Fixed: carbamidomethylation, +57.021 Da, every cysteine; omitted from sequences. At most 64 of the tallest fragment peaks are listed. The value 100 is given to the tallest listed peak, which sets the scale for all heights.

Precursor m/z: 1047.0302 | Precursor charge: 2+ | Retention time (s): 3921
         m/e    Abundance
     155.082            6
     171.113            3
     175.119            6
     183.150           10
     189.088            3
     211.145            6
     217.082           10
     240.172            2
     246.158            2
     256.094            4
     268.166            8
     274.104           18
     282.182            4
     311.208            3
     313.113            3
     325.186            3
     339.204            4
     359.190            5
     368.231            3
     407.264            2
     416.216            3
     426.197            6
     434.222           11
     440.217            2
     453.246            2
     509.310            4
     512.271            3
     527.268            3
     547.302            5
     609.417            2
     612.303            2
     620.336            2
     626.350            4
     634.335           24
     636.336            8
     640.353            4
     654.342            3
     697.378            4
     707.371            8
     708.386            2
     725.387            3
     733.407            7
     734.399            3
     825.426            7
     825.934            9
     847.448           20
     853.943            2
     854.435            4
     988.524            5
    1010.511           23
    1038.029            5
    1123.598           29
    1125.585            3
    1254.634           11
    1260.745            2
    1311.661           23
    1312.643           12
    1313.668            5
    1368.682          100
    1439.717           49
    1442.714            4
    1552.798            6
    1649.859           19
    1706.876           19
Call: SEGLGPLAGGMLYNVSLGMAR (99%)
PTMs: none
Formula: C90H149N25O28S2
Explained intensity: 85%
Bonds covered: 18 of 20
Precursor neutral mass: 2092.046 Da
Matched peaks: 175.119: y1 | 246.158: y2 | 434.222: y4 | 547.302: y5 | 634.335: y6 | 733.407: y7 | 847.448: y8 | 1010.511: y9 | 1123.598: y10 | 1254.634: y11 | 1311.661: y12 | 1368.682: y13 | 1439.717: y14 | 1552.798: y15 | 1649.859: y16 | 825.426: y16^2 | 1706.876: y17 | 853.943: y17^2 | 217.082: b2 | 274.104: b3 | 654.342: b7 | 725.387: b8 | 256.094: b3-H2O | 426.197: b5-H2O | 636.336: b7-H2O | 707.371: b8-H2O | 1442.714: b15-NH3 | 189.088: a2 | 626.350: a7 | 1038.029: precursor-H2O^2 | 155.082: GP internal | 171.113: GL internal | 183.150: PL-CO internal | 211.145: PL internal | 268.166: LGP internal | 282.182: PLA internal | 325.186: GLGP internal | 339.204: GPLA internal | 527.268: PLAGGM internal | 825.934: y16^2 M+1

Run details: Sample from Fusarium graminearum. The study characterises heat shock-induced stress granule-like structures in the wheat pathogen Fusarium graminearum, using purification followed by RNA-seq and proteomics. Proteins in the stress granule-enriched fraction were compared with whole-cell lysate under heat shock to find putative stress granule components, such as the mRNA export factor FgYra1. Experimental condition: extract: stress granule-enriched fraction. The digest was prepared with trypsin. Data acquired on Q Exactive.